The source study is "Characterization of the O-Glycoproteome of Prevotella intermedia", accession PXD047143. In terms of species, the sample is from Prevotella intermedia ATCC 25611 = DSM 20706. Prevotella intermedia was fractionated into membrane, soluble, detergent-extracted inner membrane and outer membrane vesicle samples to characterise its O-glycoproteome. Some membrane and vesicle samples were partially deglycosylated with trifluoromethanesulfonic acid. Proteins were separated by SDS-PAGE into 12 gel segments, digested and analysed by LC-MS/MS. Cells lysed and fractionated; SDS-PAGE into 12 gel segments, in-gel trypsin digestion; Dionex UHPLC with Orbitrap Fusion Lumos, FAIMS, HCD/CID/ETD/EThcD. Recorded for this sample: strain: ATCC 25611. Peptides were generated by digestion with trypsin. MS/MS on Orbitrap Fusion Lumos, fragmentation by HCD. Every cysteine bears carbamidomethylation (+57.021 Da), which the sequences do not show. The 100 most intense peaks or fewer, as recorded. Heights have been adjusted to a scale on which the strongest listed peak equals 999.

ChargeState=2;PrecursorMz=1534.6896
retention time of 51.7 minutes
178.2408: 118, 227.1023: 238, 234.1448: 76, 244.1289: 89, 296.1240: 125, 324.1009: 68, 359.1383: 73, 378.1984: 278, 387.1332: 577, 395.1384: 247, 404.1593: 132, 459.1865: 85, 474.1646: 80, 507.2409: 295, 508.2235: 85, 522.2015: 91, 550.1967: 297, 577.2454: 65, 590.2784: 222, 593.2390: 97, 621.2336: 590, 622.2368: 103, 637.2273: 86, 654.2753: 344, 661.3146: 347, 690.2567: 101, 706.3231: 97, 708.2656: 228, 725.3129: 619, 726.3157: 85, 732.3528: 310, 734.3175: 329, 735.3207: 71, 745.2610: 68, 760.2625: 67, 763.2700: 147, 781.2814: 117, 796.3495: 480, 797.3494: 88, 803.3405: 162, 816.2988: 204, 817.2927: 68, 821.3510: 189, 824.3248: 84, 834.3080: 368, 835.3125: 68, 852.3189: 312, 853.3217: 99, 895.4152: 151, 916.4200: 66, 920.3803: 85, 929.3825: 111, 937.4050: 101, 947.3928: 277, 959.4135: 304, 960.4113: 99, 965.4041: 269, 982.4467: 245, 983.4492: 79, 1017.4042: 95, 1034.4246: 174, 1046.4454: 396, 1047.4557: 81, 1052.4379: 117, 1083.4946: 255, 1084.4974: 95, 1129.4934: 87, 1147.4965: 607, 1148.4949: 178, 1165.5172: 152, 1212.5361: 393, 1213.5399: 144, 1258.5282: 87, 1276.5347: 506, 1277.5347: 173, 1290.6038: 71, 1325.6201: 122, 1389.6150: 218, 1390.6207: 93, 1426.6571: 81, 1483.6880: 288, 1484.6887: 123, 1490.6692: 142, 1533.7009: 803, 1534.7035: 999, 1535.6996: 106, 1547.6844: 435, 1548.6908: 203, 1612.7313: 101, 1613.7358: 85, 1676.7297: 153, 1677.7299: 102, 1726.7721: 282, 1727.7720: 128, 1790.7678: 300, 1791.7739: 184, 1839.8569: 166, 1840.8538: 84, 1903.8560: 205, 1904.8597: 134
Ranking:
* GSSPECYAISLLNEGTIETSYAAM(ox)EGSSK - confident, 99%
PTMs: oxidation on M24; Chemical formula: C128H202N32O51S2; Calculated monoisotopic mass: 3067.3638 Da; Intensity explained: 77%; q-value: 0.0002; Observed mass: 3067.365 Da; Stretches of unproven order: G1-Y7, G26-S27, S28-K29
Fragment matches:
- y7+, 725.3129
- y11+, 1147.4965
- PECYA internal, 621.2336
- PEC internal, 387.1332
- y12+, 1276.5347
- y8+, 796.3495
- y15+, 1547.6844
- y10+, 1046.4454
- y12-CH4SO+, 1212.5361
- b8-H2O+, 834.3080
- y7-CH4SO+, 661.3146
- y6+, 654.2753
- PECYAI internal, 734.3175
- b8+, 852.3189
- y8-CH4SO+, 732.3528
- y9+, 959.4135
- y17+, 1790.7678
- PECY internal, 550.1967
- y5+, 507.2409
- y15-CH4SO+, 1483.6880
- y17-CH4SO+, 1726.7721
- y4+, 378.1984
- b9-H2O+, 947.3928
- b9+, 965.4041
- y11-CH4SO+, 1083.4946
- CYA internal, 395.1384
- y10-CH4SO+, 982.4467
- PE internal, 227.1023
- y6-CH4SO+, 590.2784
- y13+, 1389.6150
- y18+, 1903.8560
- y15+ isotope, 1548.6908
- y17+ isotope, 1791.7739
- y11+ isotope, 1148.4949
- b10-H2O+, 1034.4246
- y12+ isotope, 1277.5347
- y18-CH4SO+, 1839.8569
- y16+, 1676.7297
- b11+, 1165.5172
- y9-CH4SO+, 895.4152
- b7-H2O+, 763.2700
- y12-CH4SO+ isotope, 1213.5399
- y14+, 1490.6692
- y18+ isotope, 1904.8597
- y17-CH4SO+ isotope, 1727.7720
- y15-CH4SO+ isotope, 1484.6887
- y13-CH4SO+, 1325.6201
- b10+, 1052.4379
- b7+, 781.2814
- PECYA internal isotope, 622.2368
- y16+ isotope, 1677.7299
- y16-CH4SO+, 1612.7313
- a9+, 937.4050
- b8+ isotope, 853.3217
- y9+ isotope, 960.4113
- y11-CH4SO+ isotope, 1084.4974
- y13+ isotope, 1390.6207
- y8+ isotope, 797.3494
- y12-H2O+, 1258.5282
- y16-CH4SO+ isotope, 1613.7358
- y7+ isotope, 726.3157
- CYAI internal, 508.2235
- a8+, 824.3248
- y18-CH4SO+ isotope, 1840.8538
- y10+ isotope, 1047.4557
- SPEC internal, 474.1646
- y10-CH4SO+ isotope, 983.4492
- y2+, 234.1448
- PECYAI internal isotope, 735.3207
- CY internal, 324.1009
- b8-H2O+ isotope, 835.3125